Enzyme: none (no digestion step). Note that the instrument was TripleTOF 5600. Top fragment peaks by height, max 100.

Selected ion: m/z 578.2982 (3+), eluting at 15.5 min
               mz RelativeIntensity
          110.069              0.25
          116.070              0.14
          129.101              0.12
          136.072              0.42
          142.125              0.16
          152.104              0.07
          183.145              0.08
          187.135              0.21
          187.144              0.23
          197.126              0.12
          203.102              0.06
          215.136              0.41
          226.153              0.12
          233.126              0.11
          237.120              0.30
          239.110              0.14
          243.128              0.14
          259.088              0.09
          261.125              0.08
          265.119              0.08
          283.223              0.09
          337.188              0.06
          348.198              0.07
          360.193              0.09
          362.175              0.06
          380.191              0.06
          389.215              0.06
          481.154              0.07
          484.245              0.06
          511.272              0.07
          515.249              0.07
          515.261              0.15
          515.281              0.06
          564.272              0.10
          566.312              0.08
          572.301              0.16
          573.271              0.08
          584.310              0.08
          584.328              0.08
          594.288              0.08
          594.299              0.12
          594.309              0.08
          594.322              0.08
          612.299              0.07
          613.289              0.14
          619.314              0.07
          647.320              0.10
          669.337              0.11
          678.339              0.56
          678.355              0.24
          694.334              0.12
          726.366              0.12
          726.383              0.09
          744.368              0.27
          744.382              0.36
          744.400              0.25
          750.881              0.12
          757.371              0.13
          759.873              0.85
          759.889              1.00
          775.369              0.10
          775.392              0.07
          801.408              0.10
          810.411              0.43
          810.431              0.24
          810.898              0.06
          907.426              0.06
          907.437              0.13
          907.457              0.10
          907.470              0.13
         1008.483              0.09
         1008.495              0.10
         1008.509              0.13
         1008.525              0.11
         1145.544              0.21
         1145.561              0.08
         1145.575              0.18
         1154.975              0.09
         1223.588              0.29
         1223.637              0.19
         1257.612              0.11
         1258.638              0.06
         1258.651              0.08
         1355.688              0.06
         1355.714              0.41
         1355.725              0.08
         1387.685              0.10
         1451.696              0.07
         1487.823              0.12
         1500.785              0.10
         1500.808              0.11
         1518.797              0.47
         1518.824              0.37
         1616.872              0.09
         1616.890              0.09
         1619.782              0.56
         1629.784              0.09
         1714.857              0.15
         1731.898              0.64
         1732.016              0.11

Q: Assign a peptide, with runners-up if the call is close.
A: {"LTYPLHTYPKEEEL": 0.99}

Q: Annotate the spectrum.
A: y5 at 647.320, y6 at 744.382, y7 at 907.437, y8 at 1008.483, y9 at 1145.544, y9++ at 573.271, y10 at 1258.638, y11 at 1355.688, y11++ at 678.339, y12 at 1518.797, y12++ at 759.873, y13 at 1619.782, y13++ at 810.411, b2 at 215.136, b13++ at 801.408, y2-H2O at 243.128, y6-H2O at 726.366, y9-H2O++ at 564.272, y11-H2O++ at 669.337, y12-H2O at 1500.785, y12-H2O++ at 750.881, b2-H2O at 197.126, b3-H2O at 360.193, a2 at 187.144, prec-H2O+++ at 572.301, PLH internal at 348.198, TYP internal at 362.175, YPK internal at 389.215, PKEE internal at 484.245, YPLH internal at 511.272, LHTY internal at 515.261, PKEEE internal at 613.289, immonium H at 110.069

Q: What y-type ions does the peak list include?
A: y5, y6, y7, y8, y9, y10, y11, y12 and y13.

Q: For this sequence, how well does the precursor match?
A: m/z calculated: 578.2979. Resulting error: +0.5 ppm.

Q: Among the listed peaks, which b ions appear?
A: b2 and b13.